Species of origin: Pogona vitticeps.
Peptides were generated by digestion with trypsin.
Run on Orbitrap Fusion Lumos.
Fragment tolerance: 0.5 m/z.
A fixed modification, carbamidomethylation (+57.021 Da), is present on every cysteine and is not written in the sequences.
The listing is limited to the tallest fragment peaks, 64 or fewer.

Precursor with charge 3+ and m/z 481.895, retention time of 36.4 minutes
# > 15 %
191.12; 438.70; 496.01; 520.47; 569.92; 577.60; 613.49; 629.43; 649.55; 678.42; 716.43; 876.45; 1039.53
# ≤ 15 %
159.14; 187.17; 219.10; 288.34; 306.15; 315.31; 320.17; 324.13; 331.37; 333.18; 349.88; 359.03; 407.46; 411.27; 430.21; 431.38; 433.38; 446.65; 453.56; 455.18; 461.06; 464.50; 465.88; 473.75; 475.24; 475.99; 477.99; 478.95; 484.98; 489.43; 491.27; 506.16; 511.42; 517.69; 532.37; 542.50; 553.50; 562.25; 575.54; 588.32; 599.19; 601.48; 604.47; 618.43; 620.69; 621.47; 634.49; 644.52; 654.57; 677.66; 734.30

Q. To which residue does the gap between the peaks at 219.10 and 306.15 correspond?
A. Peak-to-peak difference 87.05; matches serine (S), residue mass 87.03.

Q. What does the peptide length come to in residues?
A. Peptide length = 13 residues.

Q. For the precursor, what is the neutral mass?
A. From (m/z − 1.00728) × 3 we get 1442.663 Da.

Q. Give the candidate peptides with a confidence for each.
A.
1. SMSVYCSPAKASR | 0.99

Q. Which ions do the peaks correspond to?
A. a2 (191.12) | b2 (219.10) | b3 (306.15) | y3 (333.18) | y7++ (359.03) | y8++ (438.70) | precursor-H2O+++ (475.99) | y9++ (520.47) | y5 (532.37) | y10++ (569.92) | y11-H2O++ (604.47) | y11++ (613.49) | y6 (629.43) | y7 (716.43) | y8 (876.45) | y9 (1039.53)

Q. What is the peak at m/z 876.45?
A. Identity of m/z 876.45: y8 - the last 8 residues (CSPAKASR), charge 1+.

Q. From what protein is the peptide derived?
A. Calcium-transporting ATPase (ATP2A1, A0ABM5GSL3), residues 493 to 505.